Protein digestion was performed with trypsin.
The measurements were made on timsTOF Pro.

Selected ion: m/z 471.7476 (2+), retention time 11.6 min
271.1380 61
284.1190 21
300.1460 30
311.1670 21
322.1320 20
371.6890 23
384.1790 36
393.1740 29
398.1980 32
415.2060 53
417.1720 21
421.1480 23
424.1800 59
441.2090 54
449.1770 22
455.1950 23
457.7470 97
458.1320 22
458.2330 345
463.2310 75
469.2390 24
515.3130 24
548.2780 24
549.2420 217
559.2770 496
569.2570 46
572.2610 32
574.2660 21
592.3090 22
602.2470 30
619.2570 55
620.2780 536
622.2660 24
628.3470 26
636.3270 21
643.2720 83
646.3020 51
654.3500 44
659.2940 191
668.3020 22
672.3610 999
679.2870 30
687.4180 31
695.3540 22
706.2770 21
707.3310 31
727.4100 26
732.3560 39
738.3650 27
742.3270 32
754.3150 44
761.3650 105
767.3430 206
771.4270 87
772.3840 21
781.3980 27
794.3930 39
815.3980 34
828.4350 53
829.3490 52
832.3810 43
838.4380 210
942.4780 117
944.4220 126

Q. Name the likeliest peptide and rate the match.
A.
* NGVLTPEGR (99%)

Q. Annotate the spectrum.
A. b3 (271.1380); internal PEG (284.1190); y4-NH3 (441.2090); y4 (458.2330); prec-NH3^2+ (463.2310); y5 (559.2770); y6-H2O (654.3500); y6 (672.3610); y7 (771.4270)

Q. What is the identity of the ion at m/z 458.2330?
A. m/z 458.2330, ion y4, the last 4 residues (PEGR), charge 1+.

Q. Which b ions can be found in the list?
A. b3.